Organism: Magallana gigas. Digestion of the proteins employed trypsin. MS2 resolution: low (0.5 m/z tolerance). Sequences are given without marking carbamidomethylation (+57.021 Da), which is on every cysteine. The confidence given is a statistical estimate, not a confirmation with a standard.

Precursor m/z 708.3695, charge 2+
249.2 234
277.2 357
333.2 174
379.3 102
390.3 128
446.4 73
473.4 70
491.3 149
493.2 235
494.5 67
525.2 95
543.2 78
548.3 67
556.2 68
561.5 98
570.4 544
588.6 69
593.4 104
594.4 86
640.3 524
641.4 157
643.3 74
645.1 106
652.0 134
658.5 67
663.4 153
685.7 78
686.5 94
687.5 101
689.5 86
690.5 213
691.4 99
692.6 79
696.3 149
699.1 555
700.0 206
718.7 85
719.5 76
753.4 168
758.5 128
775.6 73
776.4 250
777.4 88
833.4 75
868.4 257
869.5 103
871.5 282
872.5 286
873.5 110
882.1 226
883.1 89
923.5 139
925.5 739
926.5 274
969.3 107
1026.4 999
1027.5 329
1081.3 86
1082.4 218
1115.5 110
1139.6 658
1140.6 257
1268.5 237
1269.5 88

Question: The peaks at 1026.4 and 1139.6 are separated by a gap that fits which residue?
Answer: Here the gap is 113.2, a match for leucine or isoleucine (L/I) with its residue mass of 113.1.

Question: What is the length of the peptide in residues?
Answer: 12 residues long.

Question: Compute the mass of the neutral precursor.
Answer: Evaluating 2 × (m/z − 1.00728) gives 1414.724 Da.

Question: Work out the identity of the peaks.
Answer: {"y3 +FGR": 379.3, "y4 +N": 493.2, "y5 +F": 640.3, "y6 +I": 753.4, "y7 +D": 868.4, "y8 +G": 925.5, "y9 +T": 1026.4, "y10 +I": 1139.6, "y10++": 570.4, "y11++ +Y": 652.0, "b2 +IY": 277.2, "b3 +I": 390.3, "b4 +T": 491.3, "b5 +G": 548.3, "b6 +D": 663.4, "b7 +I": 776.4, "b8 +F": 923.5, "b4-H2O": 473.4, "b7-H2O": 758.5, "a2": 249.2, "prec-H2O++": 699.1, "y5 13C": 641.4, "b7 13C": 777.4, "y7 13C": 869.5, "y8 13C": 926.5, "y9 13C": 1027.5, "y10 13C": 1140.6}

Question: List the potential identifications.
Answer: IYITGDIFNFGR
Match probability: 99%
Runners-up: none close

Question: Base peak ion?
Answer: The peak at m/z 1026.4 comes from y9, that is, the last 9 residues (TGDIFNFGR), charge 1+.

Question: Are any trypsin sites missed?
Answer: Zero.

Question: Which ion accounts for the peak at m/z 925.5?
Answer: That peak, m/z 925.5, is y8: the last 8 residues (GDIFNFGR), charge 1+.

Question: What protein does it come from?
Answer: Integrin alpha-6 (CGI_10013155, K1QA47), residues 152 to 163.